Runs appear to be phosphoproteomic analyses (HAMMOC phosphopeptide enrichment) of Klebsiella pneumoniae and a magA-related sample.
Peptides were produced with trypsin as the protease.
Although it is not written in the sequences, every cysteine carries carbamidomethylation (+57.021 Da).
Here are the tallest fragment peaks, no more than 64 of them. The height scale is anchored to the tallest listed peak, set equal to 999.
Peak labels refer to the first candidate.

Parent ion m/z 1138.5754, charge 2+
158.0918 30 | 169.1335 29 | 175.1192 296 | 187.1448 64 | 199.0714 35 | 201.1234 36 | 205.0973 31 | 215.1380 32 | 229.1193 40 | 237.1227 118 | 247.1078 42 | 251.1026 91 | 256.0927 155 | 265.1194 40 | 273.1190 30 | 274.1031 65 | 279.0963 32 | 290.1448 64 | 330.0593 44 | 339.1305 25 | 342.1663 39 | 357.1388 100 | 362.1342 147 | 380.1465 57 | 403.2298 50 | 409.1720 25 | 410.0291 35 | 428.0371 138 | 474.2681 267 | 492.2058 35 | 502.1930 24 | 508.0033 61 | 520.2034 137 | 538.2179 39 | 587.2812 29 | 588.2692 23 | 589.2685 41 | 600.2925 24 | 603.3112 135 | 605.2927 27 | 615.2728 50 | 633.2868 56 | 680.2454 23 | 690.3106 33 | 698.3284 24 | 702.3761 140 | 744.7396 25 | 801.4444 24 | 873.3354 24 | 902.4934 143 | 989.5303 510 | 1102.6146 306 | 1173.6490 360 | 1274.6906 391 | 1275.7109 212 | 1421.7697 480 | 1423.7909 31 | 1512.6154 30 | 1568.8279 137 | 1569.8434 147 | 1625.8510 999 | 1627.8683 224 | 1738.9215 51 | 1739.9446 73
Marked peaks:
175.1192: y1 +R
290.1448: y2 +D
403.2298: y3 +I
474.2681: y4 +A
603.3112: y5 +E
702.3761: y6 +V
801.4444: y7 +V
902.4934: y8 +T
989.5303: y9 +S
1102.6146: y10 +L
1173.6490: y11 +A
1274.6906: y12 +T
1421.7697: y13 +F
1568.8279: y14 +F
1625.8510: y15 +G
1738.9215: y16 +I
274.1031: b3 +GTD
538.2179: b5 +YT
158.0918: y1-NH3
273.1190: y2-NH3
256.0927: b3-H2O
520.2034: b5-H2O
633.2868: b6-H2O
690.3106: b7-H2O
187.1448: internal TI-CO
201.1234: internal LS
205.0973: internal GF
215.1380: internal TI
229.1193: internal VE
237.1227: internal YT-CO
247.1078: internal YT-H2O
251.1026: internal DY-CO
265.1194: internal YT
279.0963: internal DY
362.1342: internal TDY-H2O
380.1465: internal TDY
1569.8434: y14 M+1
Proposed peptide: GTDYTIGFFTALSTVVEAIDR
P(correct): 99%
PTMs: none
Chemical formula: C103H158N24O34
Calculated monoisotopic mass: 2275.1372 Da
Mass error: -0.4 ppm
Explained intensity: 80%
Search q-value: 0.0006
Precursor neutral mass: 2275.136 Da
Order taken from the database: G1-D3, Y4-T5